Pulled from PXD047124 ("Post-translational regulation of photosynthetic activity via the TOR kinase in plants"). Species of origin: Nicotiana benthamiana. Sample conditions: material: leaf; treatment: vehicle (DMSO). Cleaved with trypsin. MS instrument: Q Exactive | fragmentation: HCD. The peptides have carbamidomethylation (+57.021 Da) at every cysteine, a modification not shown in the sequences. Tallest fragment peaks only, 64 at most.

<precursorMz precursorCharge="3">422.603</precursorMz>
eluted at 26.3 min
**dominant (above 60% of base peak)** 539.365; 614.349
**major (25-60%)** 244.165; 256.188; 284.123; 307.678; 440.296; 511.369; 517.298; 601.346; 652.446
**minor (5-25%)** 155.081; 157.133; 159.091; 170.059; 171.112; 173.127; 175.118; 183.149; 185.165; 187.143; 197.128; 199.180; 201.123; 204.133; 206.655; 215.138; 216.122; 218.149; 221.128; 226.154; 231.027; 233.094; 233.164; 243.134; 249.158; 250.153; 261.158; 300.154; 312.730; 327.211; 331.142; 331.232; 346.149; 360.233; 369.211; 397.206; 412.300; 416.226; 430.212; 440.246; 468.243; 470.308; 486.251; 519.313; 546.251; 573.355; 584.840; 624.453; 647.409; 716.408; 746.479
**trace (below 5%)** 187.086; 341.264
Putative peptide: AVRLVLPGELAK, probability 99%
Modifications: none
Calculated mass: 1264.7867 Da
Matched intensity: 49%
Bond coverage: 8 of 11
Cleavage: one end was not made by the enzyme
Ion assignments: {"y2": 218.149, "y3": 331.232, "y5": 517.298, "y6": 614.349, "y6++": 307.678, "b2": 171.112, "b3": 327.211, "b4": 440.296, "b5": 539.365, "b6": 652.446, "y2-NH3": 201.123, "a4": 412.300, "a5": 511.369, "a6": 624.453, "PGE internal": 284.123, "GEL internal": 300.154, "LPGE internal": 397.206, "PGELA internal": 468.243}